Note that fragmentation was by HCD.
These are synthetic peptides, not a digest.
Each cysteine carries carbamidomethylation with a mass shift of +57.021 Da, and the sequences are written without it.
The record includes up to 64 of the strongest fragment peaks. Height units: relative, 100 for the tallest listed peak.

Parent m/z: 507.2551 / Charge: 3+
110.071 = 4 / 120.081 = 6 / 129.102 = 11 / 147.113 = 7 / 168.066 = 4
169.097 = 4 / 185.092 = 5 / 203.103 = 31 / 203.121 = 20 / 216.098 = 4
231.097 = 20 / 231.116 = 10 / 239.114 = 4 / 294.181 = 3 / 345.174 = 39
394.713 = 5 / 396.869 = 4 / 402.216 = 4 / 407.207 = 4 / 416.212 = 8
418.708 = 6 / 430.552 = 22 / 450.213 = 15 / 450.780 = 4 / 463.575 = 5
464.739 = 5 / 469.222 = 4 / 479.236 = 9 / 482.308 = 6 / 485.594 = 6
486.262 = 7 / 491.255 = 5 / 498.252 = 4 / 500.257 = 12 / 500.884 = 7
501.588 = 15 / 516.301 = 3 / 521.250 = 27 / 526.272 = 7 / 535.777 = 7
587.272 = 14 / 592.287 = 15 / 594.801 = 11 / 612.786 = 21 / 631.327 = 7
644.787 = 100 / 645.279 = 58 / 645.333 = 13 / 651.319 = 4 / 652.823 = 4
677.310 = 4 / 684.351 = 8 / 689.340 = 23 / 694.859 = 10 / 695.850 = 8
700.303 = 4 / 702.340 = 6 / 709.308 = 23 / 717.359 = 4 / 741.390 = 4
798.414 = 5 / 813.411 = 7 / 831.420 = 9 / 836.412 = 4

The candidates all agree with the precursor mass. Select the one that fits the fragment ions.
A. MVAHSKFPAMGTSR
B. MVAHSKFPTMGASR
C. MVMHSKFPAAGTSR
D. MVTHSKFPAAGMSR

Option D. Matched b and y ions by option: 3 for A, 5 for B, 4 for C and 18 for D.

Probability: 0.99
Fragment assignments: immonium H = 110.071 | immonium F = 120.081 | a2 = 203.121 | b2 = 231.116 | y7²⁺ = 345.174 | y11³⁺ = 396.869 | b7-H2O²⁺ = 407.207 | b7²⁺ = 416.212 | y8²⁺ = 418.708 | y12³⁺ = 430.552 | y4 = 450.213 | y13³⁺ = 463.575 | b8²⁺ = 464.739 | b4 = 469.222 | b9-H2O²⁺ = 491.255 | b9²⁺ = 500.257 | y5 = 521.250 | y10²⁺ = 526.272 | b10²⁺ = 535.777 | y6 = 592.287 | y11²⁺ = 594.801 | b6 = 684.351 | y7 = 689.340 | y13²⁺ = 694.859 | b7-H2O = 813.411 | b7 = 831.420 | y8 = 836.412